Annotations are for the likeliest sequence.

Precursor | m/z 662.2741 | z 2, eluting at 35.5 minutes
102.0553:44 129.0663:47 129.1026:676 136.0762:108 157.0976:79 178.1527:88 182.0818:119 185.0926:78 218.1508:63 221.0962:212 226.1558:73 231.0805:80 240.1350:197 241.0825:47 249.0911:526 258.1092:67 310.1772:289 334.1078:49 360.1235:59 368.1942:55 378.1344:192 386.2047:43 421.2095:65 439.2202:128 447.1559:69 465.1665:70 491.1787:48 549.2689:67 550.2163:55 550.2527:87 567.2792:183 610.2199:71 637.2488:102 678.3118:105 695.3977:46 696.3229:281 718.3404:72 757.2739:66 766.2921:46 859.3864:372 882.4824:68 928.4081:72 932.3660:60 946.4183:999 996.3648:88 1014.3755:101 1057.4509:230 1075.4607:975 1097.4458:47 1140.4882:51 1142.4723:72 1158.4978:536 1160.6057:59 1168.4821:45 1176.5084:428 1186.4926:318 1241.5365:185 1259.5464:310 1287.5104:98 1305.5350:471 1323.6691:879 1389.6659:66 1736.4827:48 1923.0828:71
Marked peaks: Imm-E 102.0553 | Imm-Y 136.0762 | y1 182.0818 | b2-CH4SO 185.0926 | a2 221.0962 | b2-H2O 231.0805 | b2 249.0911 | int(EQ) 258.1092 | y2 310.1772 | b3-H2O 360.1235 | int(QEK-H2O) 368.1942 | b3 378.1344 | int(QEK) 386.2047 | y3-H2O 421.2095 | y3 439.2202 | b4-H2O 447.1559 | b4 465.1665 | y4-H2O 549.2689 | int(YEQE) 550.2163 | y4-NH3 550.2527 | y4 567.2792 | b5-H2O 610.2199 | y5-H2O 678.3118 | y5 696.3229 | b6 757.2739 | y6 859.3864 | y7-H2O 928.4081 | y7 946.4183 | b8-H2O 996.3648 | b8 1014.3755 | y8-H2O 1057.4509 | y8 1075.4607 | b9 1142.4723 | y9-H2O 1158.4978 | y9 1176.5084
Top candidate: M(ox)TESYEQEKY [99%]
Modified residues: oxidation on M1; Mass error: -0.0 ppm; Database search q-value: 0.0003; Measured neutral mass: 1322.534 Da; Order taken from the database: none

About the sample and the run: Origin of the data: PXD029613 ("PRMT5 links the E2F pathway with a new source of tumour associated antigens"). Sample species: Homo sapiens. Sample details: strain: HCT116; material: colon cancer cells. Which protease was used? None; the peptides were measured undigested. Measured on Orbitrap Fusion Lumos.